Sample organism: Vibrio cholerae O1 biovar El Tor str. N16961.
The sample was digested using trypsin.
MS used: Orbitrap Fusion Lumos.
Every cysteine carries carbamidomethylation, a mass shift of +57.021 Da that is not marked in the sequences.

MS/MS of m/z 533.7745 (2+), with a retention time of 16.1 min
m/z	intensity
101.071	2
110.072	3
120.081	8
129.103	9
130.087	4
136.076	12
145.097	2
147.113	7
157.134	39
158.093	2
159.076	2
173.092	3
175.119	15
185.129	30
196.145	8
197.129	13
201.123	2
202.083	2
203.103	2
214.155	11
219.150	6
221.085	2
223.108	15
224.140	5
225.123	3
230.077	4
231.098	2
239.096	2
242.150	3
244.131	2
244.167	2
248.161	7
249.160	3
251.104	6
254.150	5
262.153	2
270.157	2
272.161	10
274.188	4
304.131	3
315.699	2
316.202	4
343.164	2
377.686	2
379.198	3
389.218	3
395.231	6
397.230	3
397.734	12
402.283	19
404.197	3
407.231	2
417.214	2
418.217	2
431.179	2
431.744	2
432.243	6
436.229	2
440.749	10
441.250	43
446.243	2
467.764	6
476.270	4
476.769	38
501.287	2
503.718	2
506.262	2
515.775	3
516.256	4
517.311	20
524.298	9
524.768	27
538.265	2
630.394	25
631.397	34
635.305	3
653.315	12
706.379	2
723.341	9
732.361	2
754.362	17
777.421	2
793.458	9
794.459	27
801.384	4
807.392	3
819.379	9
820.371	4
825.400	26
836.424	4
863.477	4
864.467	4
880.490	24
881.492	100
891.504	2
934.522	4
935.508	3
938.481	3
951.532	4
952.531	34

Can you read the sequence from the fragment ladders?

The precursor, m/z 533.7745 with charge state 2+, has neutral mass 1065.534 Da.

y-ion series, C-terminus onward, starting at 19.018 (water plus a proton):
y1 147.113: +128.095 = K
y2 248.161: +101.048 = T
y3 395.231: +147.070 = F
y5 653.315: +258.084 = perhaps E + E
y6 754.362: +101.047 = T
y7 825.400: +71.038 = A
y8 938.481: +113.081 = L/I
Remaining mass between the last y ion and MH+: 128.06 = Q

Partial sequence: QLAT{258.084}FTK. L stands for leucine or isoleucine, which have the same mass.

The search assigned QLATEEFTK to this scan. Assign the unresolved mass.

EE weighs 258.085, for the gap of 258.084.
Calculated mass 1065.534 Da; observed 1065.534 Da.

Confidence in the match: almost certain, 99%
Marked peaks: 101.071: a1, 120.081: Imm-F, 129.103: y1-H2O, 130.087: y1-NH3, 147.113: y1, 214.155: a2, 224.140: b2-H2O, 225.123: b2-NH3, 242.150: b2, 248.161: y2, 377.686: y6 2+, 395.231: y3, 404.197: y7-H2O 2+, 506.262: y4-H2O, 524.768: prec-H2O 2+, 635.305: y5-H2O, 653.315: y5, 754.362: y6, 801.384: b7-H2O, 807.392: y7-H2O, 825.400: y7, 938.481: y8
Likely co-fragmented peptide: LASYLDKVR, 2+, precursor 532.81. Ions: 175.119: y1, 185.129: b2, 272.161: b3, 274.188: y2, 402.283: y3, 517.311: y4, 630.394: y5, 793.458: y6, 880.490: y7, 951.532: y8